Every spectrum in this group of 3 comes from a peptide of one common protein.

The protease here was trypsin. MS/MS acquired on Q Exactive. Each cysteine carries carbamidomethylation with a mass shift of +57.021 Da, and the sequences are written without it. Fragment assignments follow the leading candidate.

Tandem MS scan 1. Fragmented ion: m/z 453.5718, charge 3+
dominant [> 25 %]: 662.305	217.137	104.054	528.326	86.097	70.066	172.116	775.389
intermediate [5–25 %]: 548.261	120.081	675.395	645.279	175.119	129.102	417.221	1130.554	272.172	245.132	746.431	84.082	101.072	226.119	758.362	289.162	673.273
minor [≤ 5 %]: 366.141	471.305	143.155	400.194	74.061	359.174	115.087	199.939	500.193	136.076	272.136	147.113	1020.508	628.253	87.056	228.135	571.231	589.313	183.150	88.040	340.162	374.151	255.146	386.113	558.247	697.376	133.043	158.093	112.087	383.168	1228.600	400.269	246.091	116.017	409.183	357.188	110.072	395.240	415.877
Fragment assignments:
70.066	imm(P)
84.082	imm(K-NH3)
86.097	imm(L/I)
87.056	imm(N)
101.072	imm(Q)
112.087	imm(R-NH3)
120.081	imm(F)
133.043	imm(C(cam))
158.093	y1-NH3
175.119	y1
183.150	a2
255.146	y2-NH3
272.172	y2
340.162	int(PQN)
400.269	y3
415.877	y11+++
471.305	y4
500.193	int(PQNC)
528.326	y5
571.231	int(PQNCA)
675.395	y6
746.431	y7
1020.508	y9
1228.600	y11-NH3
Plausible peptides:
1) LPQNCAFGAKPR: confident, 99%
Likely co-fragmented peptide: MLNMQNR, 2+, precursor 453.72. Ions: b2 245.132, y2 289.162, b3 359.174, y3 417.221, y4 548.261, y5 662.305, y6 775.389

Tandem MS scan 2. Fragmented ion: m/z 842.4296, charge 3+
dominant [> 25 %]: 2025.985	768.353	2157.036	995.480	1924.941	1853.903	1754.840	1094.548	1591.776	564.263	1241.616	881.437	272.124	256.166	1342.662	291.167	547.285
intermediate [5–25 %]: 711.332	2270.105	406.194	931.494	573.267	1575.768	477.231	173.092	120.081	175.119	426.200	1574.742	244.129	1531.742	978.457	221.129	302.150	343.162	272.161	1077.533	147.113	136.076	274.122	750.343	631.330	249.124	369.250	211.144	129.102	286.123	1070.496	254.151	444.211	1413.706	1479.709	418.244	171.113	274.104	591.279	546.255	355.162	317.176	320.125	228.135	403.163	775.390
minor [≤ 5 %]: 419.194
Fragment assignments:
120.081	imm(F)
136.076	imm(Y)
171.113	int(AV)
173.092	int(TA)
175.119	y1
221.129	int(FT-CO)
244.129	int(TAA)
249.124	int(FT)
254.151	int(TAV-H2O)
256.166	b3
272.161	int(TAV)
369.250	b4
418.244	y4
546.255	int(PAFTE)
547.285	y5
775.390	y7
931.494	y8
1070.496	y19-NH3++
1574.742	y14-NH3
1591.776	y14
1754.840	y15
1853.903	y16
1924.941	y17
2025.985	y18
2157.036	y19
2270.105	y20
Plausible peptides:
1) AAILMTAVYPAFTEDRIDETAAR: confident, 99%

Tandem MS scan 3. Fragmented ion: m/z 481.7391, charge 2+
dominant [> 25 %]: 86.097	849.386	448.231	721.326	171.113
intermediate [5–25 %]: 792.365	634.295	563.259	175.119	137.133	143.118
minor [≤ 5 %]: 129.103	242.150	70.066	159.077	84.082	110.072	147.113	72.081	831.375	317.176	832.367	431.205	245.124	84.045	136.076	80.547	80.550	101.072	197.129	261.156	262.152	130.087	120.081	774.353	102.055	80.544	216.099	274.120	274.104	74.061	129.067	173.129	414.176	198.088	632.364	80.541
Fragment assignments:
86.097	imm(L/I)
101.072	int(GA-CO)
129.067	int(GA)
143.118	a2
159.077	int(AS)
171.113	b2
175.119	y1
198.088	int(GAS-H2O)
216.099	int(GAS)
242.150	b3
245.124	y2-NH3
262.152	y2
274.104	int(SAD)
274.120	int(WS)
431.205	y3-NH3
448.231	y3
563.259	y4
634.295	y5
721.326	y6
774.353	y7-H2O
792.365	y7
831.375	y8-H2O
832.367	y8-NH3
849.386	y8
Plausible peptides:
1) IGASADWSR: confident, 99%

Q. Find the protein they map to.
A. Valine--tRNA ligase (valS, A0A0B7H1N8, Treponema phagedenis).

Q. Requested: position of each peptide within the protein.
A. IGASADWSR (141-149), LPQNCAFGAKPR (711-722), AAILMTAVYPAFTEDRIDETAAR (723-745).

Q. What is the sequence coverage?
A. Sequence coverage is 5% (44 of 900 residues).